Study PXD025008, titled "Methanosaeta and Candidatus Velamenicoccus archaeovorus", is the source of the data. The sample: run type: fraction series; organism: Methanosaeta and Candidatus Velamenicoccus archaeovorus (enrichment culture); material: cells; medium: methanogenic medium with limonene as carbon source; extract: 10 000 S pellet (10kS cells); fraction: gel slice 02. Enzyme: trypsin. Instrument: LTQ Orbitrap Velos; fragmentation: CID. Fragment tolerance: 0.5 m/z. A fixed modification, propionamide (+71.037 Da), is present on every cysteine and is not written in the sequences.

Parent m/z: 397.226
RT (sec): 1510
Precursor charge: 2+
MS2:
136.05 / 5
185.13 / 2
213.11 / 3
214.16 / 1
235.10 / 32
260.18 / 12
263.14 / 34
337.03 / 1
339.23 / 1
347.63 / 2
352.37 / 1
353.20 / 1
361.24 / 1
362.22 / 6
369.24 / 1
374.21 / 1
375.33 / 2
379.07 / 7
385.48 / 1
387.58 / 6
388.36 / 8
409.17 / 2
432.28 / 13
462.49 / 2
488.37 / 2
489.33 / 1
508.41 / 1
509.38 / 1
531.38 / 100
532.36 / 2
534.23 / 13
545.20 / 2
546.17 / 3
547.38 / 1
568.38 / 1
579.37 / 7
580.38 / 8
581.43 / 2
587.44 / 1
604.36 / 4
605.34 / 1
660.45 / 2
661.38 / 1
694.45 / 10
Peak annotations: 260.18 = y(2); 432.28 = y(4); 531.38 = y(5); 694.45 = y(6); 263.14 = b(2); 362.22 = b(3); 534.23 = b(5); 235.10 = a(2); 388.36 = parent-H2O 2+; 136.05 = immonium Y; 532.36 = y(5) iso1
Rank 1: VYVGDLK
Probability: 0.99
Alternatives: none found
Modified residues: none
Formula: C37H60N8O11
Calculated mass: 792.4382 Da
Backbone bonds with an ion: 4 of 6
Neutral mass: 792.437 Da
Residues whose order the peaks leave open: G4-D5, L6-K7